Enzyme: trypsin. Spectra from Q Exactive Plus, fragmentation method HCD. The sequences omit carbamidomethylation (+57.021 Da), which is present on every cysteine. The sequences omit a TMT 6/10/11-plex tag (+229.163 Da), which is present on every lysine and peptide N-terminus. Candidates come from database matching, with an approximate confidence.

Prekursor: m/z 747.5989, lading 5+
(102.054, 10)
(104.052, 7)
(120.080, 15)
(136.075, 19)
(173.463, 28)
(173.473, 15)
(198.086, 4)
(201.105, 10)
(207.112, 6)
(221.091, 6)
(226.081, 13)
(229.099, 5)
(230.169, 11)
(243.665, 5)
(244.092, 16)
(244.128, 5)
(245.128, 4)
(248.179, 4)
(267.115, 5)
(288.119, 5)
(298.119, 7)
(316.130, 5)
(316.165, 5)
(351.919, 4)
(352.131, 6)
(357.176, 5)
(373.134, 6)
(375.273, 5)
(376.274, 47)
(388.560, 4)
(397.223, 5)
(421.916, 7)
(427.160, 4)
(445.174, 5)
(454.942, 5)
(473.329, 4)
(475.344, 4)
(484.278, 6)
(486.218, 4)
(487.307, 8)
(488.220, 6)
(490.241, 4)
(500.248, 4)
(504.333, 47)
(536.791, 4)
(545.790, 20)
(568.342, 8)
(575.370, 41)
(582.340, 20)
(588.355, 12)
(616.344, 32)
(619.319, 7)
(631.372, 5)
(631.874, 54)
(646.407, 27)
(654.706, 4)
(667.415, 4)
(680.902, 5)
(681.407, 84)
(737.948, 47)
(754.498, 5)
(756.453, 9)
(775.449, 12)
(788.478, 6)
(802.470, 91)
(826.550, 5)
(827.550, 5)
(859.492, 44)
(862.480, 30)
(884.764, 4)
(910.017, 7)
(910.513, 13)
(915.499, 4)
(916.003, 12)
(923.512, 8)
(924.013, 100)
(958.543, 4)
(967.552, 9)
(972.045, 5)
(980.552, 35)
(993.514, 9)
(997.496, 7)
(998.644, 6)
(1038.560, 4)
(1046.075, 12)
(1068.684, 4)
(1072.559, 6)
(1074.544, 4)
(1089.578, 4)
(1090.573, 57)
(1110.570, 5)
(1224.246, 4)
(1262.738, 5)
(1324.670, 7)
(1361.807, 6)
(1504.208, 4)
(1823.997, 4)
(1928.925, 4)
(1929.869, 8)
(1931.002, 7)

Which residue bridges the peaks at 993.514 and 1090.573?
It works out to 97.059, which fits proline (P) (residue mass 97.053).

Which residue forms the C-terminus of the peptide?
K (lysine).

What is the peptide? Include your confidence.
AAIRDPNPVVVLENELMYGVSFPMSEAAQK (near certain, 99%)

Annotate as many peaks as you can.
b15++ at 924.013, b13++ at 802.470, b11++ at 681.407, y8 at 1090.573, b10++ at 631.874, y1 at 376.274, b12++ at 737.948, y2 at 504.333, b14++ at 859.492, y3 at 575.370, b16++ at 980.552, y6 at 862.480, y4 at 646.407, y8++ at 545.790, b9++ at 582.340, imm Y at 136.075, int. EN at 244.092, imm F at 120.080, int. EN-H2O at 226.081, b17++ at 1046.075, y5 at 775.449, tag ion at 230.169, int. PM-CO at 201.105, imm E at 102.054, y7 at 993.514, b5 at 756.453, b7 at 967.552, y2-NH3 at 487.307, int. PMS-H2O at 298.119, y10 at 1324.670, y9++ at 619.319, imm M at 104.052, int. YG at 221.091, y8-H2O at 1072.559, int. MYG at 352.131, b11 at 1361.807, int. ENE at 373.134, b7++ at 484.278, int. PMSE at 445.174, int. PM at 229.099, int. PMS at 316.130, b10 at 1262.738, int. SEA at 288.119, int. GVS at 244.128, b16-NH3++ at 972.045, int. LEN at 357.176, int. LENE at 486.218, b15-NH3++ at 915.499, int. FP at 245.128

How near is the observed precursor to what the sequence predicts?
Expected m/z 747.5998; deviation -1.2 ppm.

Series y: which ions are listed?
y1, y2, y3, y4, y5, y6, y7, y8, y9 and y10.

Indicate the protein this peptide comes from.
Pyruvate dehydrogenase E1 component subunit beta, mitochondrial (CTHT_0006350, G0RYE0, Chaetomium thermophilum), residues 212 to 241.